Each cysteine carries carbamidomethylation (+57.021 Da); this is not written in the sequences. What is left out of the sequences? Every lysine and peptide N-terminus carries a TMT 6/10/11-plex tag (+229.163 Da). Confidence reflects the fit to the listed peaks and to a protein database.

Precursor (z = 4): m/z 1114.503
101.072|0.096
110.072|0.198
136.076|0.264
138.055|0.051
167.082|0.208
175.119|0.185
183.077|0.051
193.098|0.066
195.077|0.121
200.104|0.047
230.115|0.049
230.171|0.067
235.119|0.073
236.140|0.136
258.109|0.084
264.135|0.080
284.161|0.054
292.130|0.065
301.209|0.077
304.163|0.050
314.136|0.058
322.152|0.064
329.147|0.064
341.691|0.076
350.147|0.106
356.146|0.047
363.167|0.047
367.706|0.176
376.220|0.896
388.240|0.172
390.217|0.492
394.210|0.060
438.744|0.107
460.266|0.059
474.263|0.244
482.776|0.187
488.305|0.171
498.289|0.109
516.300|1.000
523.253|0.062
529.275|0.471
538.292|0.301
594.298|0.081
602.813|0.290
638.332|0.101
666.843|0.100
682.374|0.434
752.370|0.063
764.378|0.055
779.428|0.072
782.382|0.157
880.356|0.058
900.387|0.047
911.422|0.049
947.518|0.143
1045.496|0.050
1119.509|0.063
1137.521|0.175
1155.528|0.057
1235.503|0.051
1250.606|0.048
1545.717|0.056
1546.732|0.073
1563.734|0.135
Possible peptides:
* ASQPS(ph)PPAQEAGYSTLAQSYTPDHPSELPEEPSS(ph)PQER, 70%
* ASQPS(ph)PPAQEAGYSTLAQSYTPDHPSELPEEPS(ph)SPQER, 20%
Fragment ions (top candidate): imm(Q) 101.072; imm(H) 110.072; imm(Y) 136.076; y1 175.119; AQ internal 200.104; QE-CO internal 230.115; tag ion 230.171; HP internal 235.119; QE internal 258.109; AGY internal 292.130; b1 301.209; y2 304.163; TPD internal 314.136; HPS internal 322.152; AQE internal 329.147; PDH internal 350.147; PEE internal 356.146; b2 388.240; PPAQ internal 394.210; a3 488.305; b3-H2O 498.289; b3 516.300; PPAQE internal 523.253; y4 529.275; b5-H3PO4 682.374; b6-H3PO4 779.428; y7-H3PO4 782.382; y7 880.356; y8-H3PO4 911.422; b8-H3PO4 947.518; b8 1045.496; y10-H3PO4 1137.521; y10 1235.503; y11-H3PO4 1250.606; y14-H3PO4 1563.734

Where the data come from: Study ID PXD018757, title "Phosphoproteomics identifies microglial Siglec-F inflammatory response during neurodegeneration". Sample origin: Mus musculus. Sample conditions: method: TMT labelled, phosphopeptide enrichment, LC-MS/MS. The proteins were cleaved with trypsin. Fragmentation type: HCD.